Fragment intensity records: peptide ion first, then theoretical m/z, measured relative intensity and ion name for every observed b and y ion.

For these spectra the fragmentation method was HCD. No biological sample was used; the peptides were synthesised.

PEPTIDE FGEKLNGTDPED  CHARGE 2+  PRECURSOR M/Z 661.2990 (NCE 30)
(360.140,100%) <y3>
(962.458,63%) <b9>
(575.319,12%) <b5>
(481.733,11%) <b9^2+>
(689.362,10%) <b6>
(475.167,8%) <y4>
(847.431,8%) <b8>
(334.140,7%) <b3>
(462.235,6%) <b4>
(205.097,5%) <b2>
(263.087,5%) <y2>
(134.045,4%) <y1>
(746.383,4%) <b7>
(1174.522,4%) <y11>
(530.259,3%) <b10^2+>

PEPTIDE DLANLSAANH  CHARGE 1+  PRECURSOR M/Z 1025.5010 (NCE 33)
(156.077,100%) <y1>
(270.120,96%) <y2>
(414.198,77%) <b4>
(499.226,71%) <y5>
(341.157,70%) <y3>
(412.194,68%) <y4>
(527.282,60%) <b5>
(229.118,42%) <b2>
(300.155,38%) <b3>
(612.310,22%) <y6>
(726.353,19%) <y7>
(614.314,18%) <b6>
(756.389,18%) <b8>
(685.352,14%) <b7>
(797.390,14%) <y8>
(910.474,10%) <y9>

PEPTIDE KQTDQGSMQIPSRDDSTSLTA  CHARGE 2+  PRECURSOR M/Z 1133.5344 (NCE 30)
(1149.538,100%) <y11>
(1117.531,48%) <b10>
(1038.487,47%) <b19^2+>
(473.235,42%) <b4>
(1089.011,37%) <b20^2+>
(844.389,26%) <b15^2+>
(981.945,25%) <b18^2+>
(1004.447,17%) <b9>
(257.161,12%) <b2>
(938.429,10%) <b17^2+>
(1262.622,10%) <y12>
(358.208,8%) <b3>
(786.875,7%) <b14^2+>
(876.388,7%) <b8>
(191.103,6%) <y2>
(601.294,6%) <b5>
(1390.681,6%) <y13>
(745.348,5%) <b7>
(1052.485,5%) <y10>
(658.315,4%) <b6>
(965.453,4%) <y9>

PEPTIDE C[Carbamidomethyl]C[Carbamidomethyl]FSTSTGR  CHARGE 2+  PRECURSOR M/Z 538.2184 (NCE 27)
(755.368,100%) <y7>
(608.300,67%) <y6>
(321.069,51%) <b2>
(521.268,26%) <y5>
(420.220,18%) <y4>
(468.137,17%) <b3>
(915.399,12%) <y8>
(333.188,6%) <y3>
(458.203,6%) <y8^2+>
(232.140,5%) <y2>
(555.169,4%) <b4>
(175.119,2%) <y1>

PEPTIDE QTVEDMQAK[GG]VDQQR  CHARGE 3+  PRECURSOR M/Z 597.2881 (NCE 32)
(645.331,100%) <y5>
(546.263,76%) <y4>
(958.506,46%) <y7>
(431.236,37%) <y3>
(887.469,34%) <y6>
(175.119,11%) <y1>
(444.238,11%) <y6^2+>
(303.178,9%) <y2>
(1086.565,9%) <y8>
(230.114,7%) <b2>
(479.757,7%) <y7^2+>
(609.306,7%) <y9^2+>
(666.820,6%) <y10^2+>
(903.388,6%) <b8>
(731.341,5%) <y11^2+>
(704.292,3%) <b6>
(1217.606,3%) <y9>
(1332.632,3%) <y10>
(543.786,2%) <y8^2+>
(780.875,2%) <y12^2+>
(329.182,1%) <b3>
(831.399,1%) <y13^2+>
(832.351,1%) <b7>

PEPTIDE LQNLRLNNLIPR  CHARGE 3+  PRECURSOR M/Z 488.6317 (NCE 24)
(611.873,100%) <y10^2+>
(612.383,69%) <y5>
(675.902,27%) <y11^2+>
(242.150,14%) <b2>
(385.256,7%) <y3>
(554.851,7%) <y9^2+>
(272.172,5%) <y2>
(498.309,4%) <y8^2+>
(483.778,3%) <b8^2+>
(540.320,2%) <b9^2+>
(356.193,1%) <b3>
(966.548,1%) <b8>

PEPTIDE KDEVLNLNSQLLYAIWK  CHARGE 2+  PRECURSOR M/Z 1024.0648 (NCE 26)
(333.192,100%) <y2>
(1235.678,69%) <y10>
(1462.805,68%) <y12>
(1714.937,59%) <b15>
(517.313,50%) <y4>
(1575.889,49%) <y13>
(585.324,44%) <b5>
(446.276,43%) <y3>
(801.430,43%) <b14^2+>
(1348.762,42%) <y11>
(680.377,40%) <y5>
(812.451,38%) <b7>
(1601.853,37%) <b14>
(1367.753,35%) <b12>
(472.240,31%) <b4>
(1121.635,31%) <y9>
(1530.816,24%) <b13>
(1254.669,23%) <b11>
(684.380,22%) <b12^2+>
(793.461,21%) <y6>
(765.912,17%) <b13^2+>
(857.972,17%) <b15^2+>
(906.545,17%) <y7>
(951.012,16%) <b16^2+>
(627.838,15%) <b11^2+>
(699.367,13%) <b6>
(1141.585,13%) <b10>
(147.113,12%) <y1>
(244.129,12%) <b2>
(373.172,12%) <b3>
(926.494,12%) <b8>
(1674.958,12%) <y14>
(1034.603,11%) <y8>
(1919.027,9%) <y16>
(1901.017,7%) <b16>
(1013.526,6%) <b9>
(1804.000,5%) <y15>
(571.296,4%) <b10^2+>
(788.448,3%) <y13^2+>

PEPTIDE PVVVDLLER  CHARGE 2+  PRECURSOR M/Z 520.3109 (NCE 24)
(843.493,100%) <y7>
(197.128,56%) <b2>
(744.425,43%) <y6>
(296.197,27%) <b3>
(645.357,23%) <y5>
(942.562,13%) <y8>
(530.330,9%) <y4>
(395.265,7%) <b4>
(417.246,4%) <y3>
(510.292,4%) <b5>
(175.119,3%) <y1>
(304.162,2%) <y2>
(623.376,2%) <b6>
(422.250,1%) <y7^2+>

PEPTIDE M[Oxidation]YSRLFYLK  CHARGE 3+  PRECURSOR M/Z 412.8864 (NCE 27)
(463.777,100%) <y7^2+>
(147.113,55%) <y1>
(545.308,55%) <y8^2+>
(423.260,33%) <y3>
(260.197,22%) <y2>
(570.329,13%) <y4>
(420.261,8%) <y6^2+>
(814.392,6%) <b6>
(977.455,4%) <b7>
(683.413,3%) <y5>
(212.134,2%) <y3^2+>
(277.623,2%) <b4^2+>
(285.668,2%) <y4^2+>
(311.106,1%) <b2>
(334.165,1%) <b5^2+>
(407.699,1%) <b6^2+>
(554.239,1%) <b4>

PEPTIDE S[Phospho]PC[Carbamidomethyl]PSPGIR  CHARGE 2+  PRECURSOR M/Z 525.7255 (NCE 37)
(626.362,100%) <y6>
(442.277,12%) <y4>
(786.393,10%) <y7>
(175.119,6%) <y1>
(529.309,6%) <y5>
(313.685,4%) <y6^2+>
(425.089,3%) <b3>
(393.700,2%) <y7^2+>
(221.642,1%) <y4^2+>
(345.224,1%) <y3>
(883.445,1%) <y8>

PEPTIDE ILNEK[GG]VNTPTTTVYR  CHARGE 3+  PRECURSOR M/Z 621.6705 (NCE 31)
(837.446,100%) <y7>
(419.227,32%) <y7^2+>
(639.346,31%) <y5>
(740.394,23%) <y6>
(1052.537,23%) <y9>
(175.119,22%) <y1>
(227.175,21%) <b2>
(538.298,13%) <y4>
(1151.605,10%) <y10>
(338.182,9%) <y2>
(818.918,9%) <y13^2+>
(938.494,9%) <y8>
(437.251,7%) <y3>
(470.261,7%) <b4>
(697.375,7%) <y11^2+>
(761.897,7%) <y12^2+>
(1026.558,6%) <b8>
(469.751,5%) <y8^2+>
(513.783,5%) <b8^2+>
(875.460,5%) <y14^2+>

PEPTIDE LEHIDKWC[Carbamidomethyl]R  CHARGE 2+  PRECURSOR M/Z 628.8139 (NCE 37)
(764.351,100%) <y5>
(649.324,75%) <y4>
(877.435,73%) <y6>
(380.193,57%) <b3>
(507.751,56%) <y7^2+>
(175.119,28%) <y1>
(521.229,20%) <y3>
(1014.494,20%) <y7>
(572.272,10%) <y8^2+>
(335.150,8%) <y2>
(608.304,4%) <b5>
(243.134,3%) <b2>
(439.221,3%) <y6^2+>
(493.277,2%) <b4>
(1143.536,2%) <y8>
(325.166,1%) <y4^2+>
(382.679,1%) <y5^2+>

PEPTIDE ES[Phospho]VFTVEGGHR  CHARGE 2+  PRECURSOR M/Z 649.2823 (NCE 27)
(755.379,100%) <y7>
(555.263,93%) <y5>
(902.448,69%) <y8>
(654.332,64%) <y6>
(426.221,53%) <y4>
(451.728,24%) <y8^2+>
(175.119,12%) <y1>
(378.193,10%) <y7^2+>
(369.199,6%) <y3>
(501.262,6%) <y9^2+>
(1001.516,6%) <y9>
(297.048,5%) <b2>
(396.117,5%) <b3>
(312.178,4%) <y2>